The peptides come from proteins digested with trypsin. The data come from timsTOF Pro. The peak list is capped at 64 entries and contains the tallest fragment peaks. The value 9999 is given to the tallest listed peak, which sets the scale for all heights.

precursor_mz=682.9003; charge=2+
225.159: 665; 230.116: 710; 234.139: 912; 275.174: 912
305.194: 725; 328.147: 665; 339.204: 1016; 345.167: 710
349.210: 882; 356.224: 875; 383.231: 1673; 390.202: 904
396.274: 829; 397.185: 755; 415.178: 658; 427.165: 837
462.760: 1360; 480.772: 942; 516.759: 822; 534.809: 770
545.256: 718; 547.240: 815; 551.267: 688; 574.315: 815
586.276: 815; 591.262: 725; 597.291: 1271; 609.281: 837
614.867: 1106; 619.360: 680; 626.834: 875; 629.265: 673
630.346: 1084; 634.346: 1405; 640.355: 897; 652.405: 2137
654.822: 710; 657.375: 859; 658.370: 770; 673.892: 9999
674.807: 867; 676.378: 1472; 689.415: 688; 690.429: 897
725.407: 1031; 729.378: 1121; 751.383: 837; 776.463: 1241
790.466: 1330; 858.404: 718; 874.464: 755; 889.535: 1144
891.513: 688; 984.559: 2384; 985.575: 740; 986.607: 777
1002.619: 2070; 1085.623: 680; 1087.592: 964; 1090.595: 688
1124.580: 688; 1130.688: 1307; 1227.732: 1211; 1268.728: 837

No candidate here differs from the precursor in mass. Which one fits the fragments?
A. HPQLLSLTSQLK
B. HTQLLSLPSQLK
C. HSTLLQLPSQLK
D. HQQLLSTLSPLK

A: HPQLLSLTSQLK. b and y ions matched in the spectrum: 6 for A, 1 for B, 1 for C and 1 for D.

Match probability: 99%
Peak labels: internal-PQL = 339.204 | b3-H2O = 345.167 | internal-PQLLSL = 652.405 | b6-H2O = 658.370 | p-H2O^2+ = 673.892 | b6 = 676.378 | y6 = 689.415 | y8 = 889.535 | y9 = 1002.619 | b10-H2O = 1087.592 | y10 = 1130.688 | y11 = 1227.732